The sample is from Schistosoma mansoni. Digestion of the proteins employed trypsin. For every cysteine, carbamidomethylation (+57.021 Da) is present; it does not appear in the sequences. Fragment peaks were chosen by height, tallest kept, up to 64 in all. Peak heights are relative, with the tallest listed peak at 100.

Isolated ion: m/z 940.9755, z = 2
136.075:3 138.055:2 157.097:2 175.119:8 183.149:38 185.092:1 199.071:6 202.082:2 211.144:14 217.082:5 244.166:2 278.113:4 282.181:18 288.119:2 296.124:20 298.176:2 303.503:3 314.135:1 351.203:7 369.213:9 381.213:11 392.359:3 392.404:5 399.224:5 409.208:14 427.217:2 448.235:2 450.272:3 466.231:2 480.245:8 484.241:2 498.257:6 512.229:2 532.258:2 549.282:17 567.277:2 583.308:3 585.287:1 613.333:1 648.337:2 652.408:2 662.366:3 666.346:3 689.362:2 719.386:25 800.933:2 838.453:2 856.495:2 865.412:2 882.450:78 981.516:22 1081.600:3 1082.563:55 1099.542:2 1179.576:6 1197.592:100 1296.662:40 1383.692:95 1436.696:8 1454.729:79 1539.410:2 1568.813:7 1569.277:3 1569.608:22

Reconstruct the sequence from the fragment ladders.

The neutral mass is 1879.936 Da for the 2+ precursor at m/z 940.9755.

y ions in order from the C-terminus, measured from water plus a proton (19.018):
y1 175.119: +156.101 = R
y3 448.235: +273.116 = a gap that may be C(+57.02) + L/I, or S + W (this step gives no order)
y4 549.282: +101.047 = T
y5 662.366: +113.084 = L/I
y6 719.386: +57.020 = G
y7 882.450: +163.064 = Y
y8 981.516: +99.066 = V
y9 1082.563: +101.047 = T
y10 1197.592: +115.029 = D
y11 1296.662: +99.070 = V
y12 1383.692: +87.030 = S
y13 1454.729: +71.037 = A
From: last y ion; to: whole peptide (MH+); difference: 426.21 = a gap that this step does not resolve

The b ions, taken from the N-terminus, build up from a proton (1.007):
b2 217.082: +216.075 = a gap that may be D + T, or E + S (this step gives no order)
b3 314.135: +97.053 = P
b4 427.217: +113.082 = L/I
b5 498.257: +71.040 = A
b6 585.287: +87.030 = S

Sequence with mass gaps: [gap 216.075]PLASVDTVYGLT[gap 273.116]R. I and L are not distinguished.

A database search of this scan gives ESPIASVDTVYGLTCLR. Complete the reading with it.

216.075 = ES (calculated 216.075)
273.116 = C[Carbamidomethyl]L (calculated 273.115)
Total: 1879.935 Da calculated, 1879.936 Da from the precursor.

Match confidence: very high
Ion assignments:
- y(1) +R, 175.119
- y(3) +CL, 448.235
- y(4) +T, 549.282
- y(5) +L, 662.366
- y(6) +G, 719.386
- y(7) +Y, 882.450
- y(8) +V, 981.516
- y(9) +T, 1082.563
- y(10) +D, 1197.592
- y(11) +V, 1296.662
- y(12) +S, 1383.692
- y(13) +A, 1454.729
- b(2) +ES, 217.082
- b(3) +P, 314.135
- b(4) +I, 427.217
- b(5) +A, 498.257
- b(6) +S, 585.287
- y(4)-NH3, 532.258
- y(10)-H2O, 1179.576
- b(2)-H2O, 199.071
- b(3)-H2O, 296.124
- b(4)-H2O, 409.208
- b(5)-H2O, 480.245
- b(6)-H2O, 567.277
- b(7)-H2O, 666.346
- a(4), 399.224
- internal SP-CO, 157.097
- internal PI-CO, 183.149
- internal SP, 185.092
- internal PI, 211.144
- internal PIA, 282.181
- internal SPI, 298.176
- internal SPIA, 369.213
- internal PIASVD, 583.308
- imm(Y), 136.075